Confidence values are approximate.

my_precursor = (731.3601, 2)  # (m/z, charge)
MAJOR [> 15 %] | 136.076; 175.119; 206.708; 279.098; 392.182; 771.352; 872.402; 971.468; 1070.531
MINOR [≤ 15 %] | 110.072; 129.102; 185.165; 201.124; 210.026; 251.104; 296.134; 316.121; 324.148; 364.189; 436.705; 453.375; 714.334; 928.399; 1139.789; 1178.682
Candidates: {"YDIVVTGHWSER": "99%"}
PTMs: none
Calculated mass: 1460.7048 Da
Bond coverage: 7 of 11
Protein's organism: Pyrococcus furiosus
Precursor neutral mass: 1460.706 Da
Fragment ions:
175.119 → y1+
714.334 → y5+
771.352 → y6+
872.402 → y7+
436.705 → y7++
971.468 → y8+
1070.531 → y9+
279.098 → b2+
392.182 → b3+
251.104 → a2+
364.189 → a3+
201.124 → internal VT
296.134 → internal TGH
324.148 → internal HW
110.072 → immonium H
136.076 → immonium Y

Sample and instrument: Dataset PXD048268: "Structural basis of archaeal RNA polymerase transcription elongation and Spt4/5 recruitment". The analysed material came from Pyrococcus furiosus. The enzyme used for digestion was trypsin. The instrument in this experiment was Q Exactive HF.